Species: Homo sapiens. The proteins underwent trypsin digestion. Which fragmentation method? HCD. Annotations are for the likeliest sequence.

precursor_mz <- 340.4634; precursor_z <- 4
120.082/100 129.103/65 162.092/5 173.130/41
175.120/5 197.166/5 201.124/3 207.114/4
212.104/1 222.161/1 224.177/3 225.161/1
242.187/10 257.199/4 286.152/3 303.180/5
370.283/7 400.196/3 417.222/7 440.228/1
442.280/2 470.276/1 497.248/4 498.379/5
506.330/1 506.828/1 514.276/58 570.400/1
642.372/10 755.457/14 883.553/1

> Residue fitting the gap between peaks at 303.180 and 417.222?
The difference is 114.042, which corresponds to asparagine (N), residue mass 114.043.

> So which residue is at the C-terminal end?
Arginine [R].

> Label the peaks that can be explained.
  175.120 y1
  303.180 y2
  417.222 y3
  514.276 y4
  642.372 y5
  755.457 y6
  883.553 y7
  442.280 y7 2+
  506.330 y8 2+
  286.152 y2-NH3
  400.196 y3-NH3
  497.248 y4-NH3
  207.114 a2
  173.130 int. SL-CO
  201.124 int. SL
  212.104 int. PN
  242.187 int. LK
  257.199 int. KK
  370.283 int. LKK
  498.379 int. KKLK
  120.082 immonium F
  506.828 y8 2+ M+1

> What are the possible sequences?
FSLKKLKPNQR 99%

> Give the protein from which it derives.
Rabphilin-3A (RPH3A, Q9Y2J0), residues 499 to 509.

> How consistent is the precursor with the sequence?
Taking 340.4621 as the calculated m/z, the error equals +3.7 ppm.

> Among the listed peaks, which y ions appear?
y1, y2, y3, y4, y5, y6, y7 and y8.

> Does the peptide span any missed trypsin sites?
2 found, after K4 and K5.